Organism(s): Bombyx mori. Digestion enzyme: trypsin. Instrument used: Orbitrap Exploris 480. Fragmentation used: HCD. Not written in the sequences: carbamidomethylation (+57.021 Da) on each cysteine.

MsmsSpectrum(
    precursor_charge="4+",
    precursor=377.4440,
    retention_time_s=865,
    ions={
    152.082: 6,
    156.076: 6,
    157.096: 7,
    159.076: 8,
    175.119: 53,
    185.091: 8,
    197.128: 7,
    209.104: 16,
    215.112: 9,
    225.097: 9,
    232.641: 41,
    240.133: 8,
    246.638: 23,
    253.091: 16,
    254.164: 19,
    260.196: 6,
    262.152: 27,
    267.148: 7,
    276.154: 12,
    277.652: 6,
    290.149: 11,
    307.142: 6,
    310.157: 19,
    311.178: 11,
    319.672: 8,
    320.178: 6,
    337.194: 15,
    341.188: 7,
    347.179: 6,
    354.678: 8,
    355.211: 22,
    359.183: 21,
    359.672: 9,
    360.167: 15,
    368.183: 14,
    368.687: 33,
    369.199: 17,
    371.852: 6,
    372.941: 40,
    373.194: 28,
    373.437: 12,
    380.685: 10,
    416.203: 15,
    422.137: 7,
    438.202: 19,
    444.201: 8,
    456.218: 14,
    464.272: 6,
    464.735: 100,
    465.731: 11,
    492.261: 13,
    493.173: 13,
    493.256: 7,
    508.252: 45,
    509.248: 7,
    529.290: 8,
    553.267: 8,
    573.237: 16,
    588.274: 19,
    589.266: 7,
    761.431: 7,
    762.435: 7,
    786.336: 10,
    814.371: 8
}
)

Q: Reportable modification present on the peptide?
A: Modifications to report: none.

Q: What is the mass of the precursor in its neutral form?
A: Taking the proton mass 1.00728 off the m/z and then multiplying by 4 gives 1505.747 Da.

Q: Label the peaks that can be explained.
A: 175.119: y1 +R | 262.152: y2 +S | 588.274: y5 +PDN | 416.203: y7²⁺ +SR | 464.735: y8²⁺ +P | 310.157: y8³⁺ | 508.252: y9²⁺ +S | 254.164: b2 +RP | 355.211: b3 +T | 492.261: b4 +H | 246.638: b4²⁺ | 290.149: b5²⁺ +S | 814.371: y7-NH3 | 456.218: y8-NH3²⁺ | 337.194: b3-H2O | 464.272: a4 | 372.941: precursor-H2O⁴⁺ | 373.194: precursor-NH3⁴⁺ | 157.096: int. SP-CO | 185.091: int. SP | 225.097: int. HS

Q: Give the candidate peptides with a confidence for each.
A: RPTHSPSRPDNSR [0.99]

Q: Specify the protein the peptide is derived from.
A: EGF-like domain-containing protein (A0A8R2R6G7), residues 691 to 703.

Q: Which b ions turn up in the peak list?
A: b2, b3, b4 and b5.

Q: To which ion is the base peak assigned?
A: Peak m/z 464.735 -> y8²⁺: the last 8 residues (PSRPDNSR), charge 2+.

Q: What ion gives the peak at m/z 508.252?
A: For m/z 508.252, the assignment is y9²⁺: the last 9 residues (SPSRPDNSR), charge 2+.